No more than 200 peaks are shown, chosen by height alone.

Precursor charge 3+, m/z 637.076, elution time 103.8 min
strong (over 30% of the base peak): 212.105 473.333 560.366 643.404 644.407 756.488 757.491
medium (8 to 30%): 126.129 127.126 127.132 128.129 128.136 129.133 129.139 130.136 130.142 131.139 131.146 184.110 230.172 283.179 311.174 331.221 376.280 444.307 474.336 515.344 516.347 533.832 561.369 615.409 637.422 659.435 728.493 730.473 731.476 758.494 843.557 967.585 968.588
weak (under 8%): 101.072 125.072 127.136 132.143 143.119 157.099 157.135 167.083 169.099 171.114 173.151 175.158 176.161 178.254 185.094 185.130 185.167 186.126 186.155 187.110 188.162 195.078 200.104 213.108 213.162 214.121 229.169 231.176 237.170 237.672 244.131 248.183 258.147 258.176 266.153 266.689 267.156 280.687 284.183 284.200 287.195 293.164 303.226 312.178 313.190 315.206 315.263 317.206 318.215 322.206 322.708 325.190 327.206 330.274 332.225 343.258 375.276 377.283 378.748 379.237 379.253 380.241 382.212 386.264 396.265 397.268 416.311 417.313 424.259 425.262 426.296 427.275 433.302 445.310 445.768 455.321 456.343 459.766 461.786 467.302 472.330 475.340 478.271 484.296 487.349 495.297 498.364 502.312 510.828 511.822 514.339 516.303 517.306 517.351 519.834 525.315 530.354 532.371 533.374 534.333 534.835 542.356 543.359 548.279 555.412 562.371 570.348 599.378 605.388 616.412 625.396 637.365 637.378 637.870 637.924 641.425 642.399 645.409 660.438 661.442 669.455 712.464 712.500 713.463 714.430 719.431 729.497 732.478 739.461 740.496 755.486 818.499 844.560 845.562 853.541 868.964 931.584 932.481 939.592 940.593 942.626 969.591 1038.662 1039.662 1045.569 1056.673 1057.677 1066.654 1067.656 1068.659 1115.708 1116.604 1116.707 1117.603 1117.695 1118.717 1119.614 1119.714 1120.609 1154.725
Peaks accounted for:
376.28: y1 +K(+229.16)
473.33: y2 +P
237.17: y2²⁺
560.37: y3 +S
280.69: y3²⁺
659.44: y4 +V
730.47: y5 +A
843.56: y6 +I
942.63: y7 +V
1056.67: y8 +N
331.22: b1 +(+229.16)-T
444.31: b2 +I
515.34: b3 +A
643.40: b4 +Q
756.49: b5 +I
853.54: b6 +P
967.59: b7 +N
1066.65: b8 +V
455.32: y2-H2O
542.36: y3-H2O
641.43: y4-H2O
712.46: y5-H2O
1038.66: y8-H2O
519.83: y8-H2O²⁺
426.30: b2-H2O
625.40: b4-H2O
739.46: b5-NH3
303.23: a1
416.31: a2
487.35: a3
615.41: a4
728.49: a5
939.59: a7
143.12: internal AV-CO
157.10: internal SP-CO
157.14: internal IA-CO
167.08: internal SP-H2O
169.10: internal VS-H2O
171.11: internal AV
184.11: internal PN-CO
185.09: internal SP
185.13: internal IA
185.17: internal VI-CO
186.13: internal NV-CO
187.11: internal VS
200.10: internal AQ
212.11: internal PN
213.16: internal VI
214.12: internal NV
258.15: internal AVS
284.20: internal VIA
311.17: internal PNV
313.19: internal IAQ
325.19: internal IPN
327.21: internal NVI
424.26: internal IPNV
495.30: internal PNVIA
101.07: immonium Q
230.17: cleaved tag
126.13: reporter
127.13: reporter
127.13: reporter
127.14: reporter
128.13: reporter
128.14: reporter
129.13: reporter
129.14: reporter
130.14: reporter
130.14: reporter
131.14: reporter
131.15: reporter
132.14: reporter iso1
213.11: internal PN iso1
231.18: cleaved tag iso1
237.67: y2²⁺ iso1
312.18: internal PNV iso1
332.23: b1 iso1
377.28: y1 iso1
417.31: a2 iso1
425.26: internal IPNV iso1
445.31: b2 iso1
474.34: y2 iso1
475.34: y2 iso2
516.35: b3 iso1
517.35: b3 iso2
543.36: y3-H2O iso1
561.37: y3 iso1
562.37: y3 iso2
616.41: a4 iso1
644.41: b4 iso1
645.41: b4 iso2
660.44: y4 iso1
661.44: y4 iso2
713.46: y5-H2O iso1
729.50: a5 iso1
731.48: y5 iso1
732.48: y5 iso2
757.49: b5 iso1
758.49: b5 iso2
844.56: y6 iso1
845.56: y6 iso2
940.59: a7 iso1
968.59: b7 iso1
969.59: b7 iso2
1039.66: y8-H2O iso1
1057.68: y8 iso1
1067.66: b8 iso1
1068.66: b8 iso2
Candidate: (+229.16)-TIAQIPNVIAVSPK(+229.16) [confident]
Modified residues: a TMT 6/10/11-plex tag on the N-terminus and a TMT 6/10/11-plex tag on K14; Molecular formula: C82[13C]8H155N19[15N]2O23; Monoisotopic mass: 1908.1814 Da; Bonds covered: 13 of 13; Protein's organism: Desulfitobacterium hafniense; Residues whose order the peaks leave open: none

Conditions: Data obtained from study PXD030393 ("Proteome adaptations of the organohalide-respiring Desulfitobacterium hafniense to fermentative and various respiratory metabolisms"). Biological source: Desulfitobacterium hafniense DCB-2. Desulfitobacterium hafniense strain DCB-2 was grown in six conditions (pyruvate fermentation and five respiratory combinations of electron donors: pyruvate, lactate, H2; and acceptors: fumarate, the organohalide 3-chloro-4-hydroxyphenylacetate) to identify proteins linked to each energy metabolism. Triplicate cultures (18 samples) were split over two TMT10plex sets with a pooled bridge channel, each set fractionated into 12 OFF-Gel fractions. Conditions of this sample: strain: DCB-2; material: cells; extract: OFF-Gel peptide fraction; fraction: 12. Proteolytic enzyme: trypsin. Which instrument and fragmentation? Orbitrap Fusion Lumos and HCD.